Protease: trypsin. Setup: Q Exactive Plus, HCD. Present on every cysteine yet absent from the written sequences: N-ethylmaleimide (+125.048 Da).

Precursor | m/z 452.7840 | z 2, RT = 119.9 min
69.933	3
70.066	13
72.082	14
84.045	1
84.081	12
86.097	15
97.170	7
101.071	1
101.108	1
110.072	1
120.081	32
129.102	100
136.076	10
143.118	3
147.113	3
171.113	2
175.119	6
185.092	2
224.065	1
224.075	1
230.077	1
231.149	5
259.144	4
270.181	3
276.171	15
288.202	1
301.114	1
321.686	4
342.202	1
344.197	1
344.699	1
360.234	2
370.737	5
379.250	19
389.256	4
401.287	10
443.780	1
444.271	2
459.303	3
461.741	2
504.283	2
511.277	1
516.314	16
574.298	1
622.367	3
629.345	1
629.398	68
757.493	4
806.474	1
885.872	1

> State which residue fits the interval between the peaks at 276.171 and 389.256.
Delta = 113.085; match: leucine or isoleucine (L/I) (residue mass 113.084).

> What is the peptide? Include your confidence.
FKLDIIR
Conf.: very high

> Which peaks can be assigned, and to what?
Imm-K-NH3 at 84.08 | Imm-L/I at 86.10 | Imm-K at 101.11 | Imm-F at 120.08 | y1 at 175.12 | b2-NH3 at 259.14 | b2 at 276.17 | y2 at 288.20 | int. LDI at 342.20 | y6-NH3++ at 370.74 | y6++ at 379.25 | b3 at 389.26 | y3 at 401.29 | prec-H2O++ at 443.78 | prec-NH3++ at 444.27 | b4 at 504.28 | y4 at 516.31 | y5 at 629.40 | y6 at 757.49

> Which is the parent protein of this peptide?
Protein mini spindles (msps, Q9VEZ3), residues 655 to 661 (shared; other genes: 3).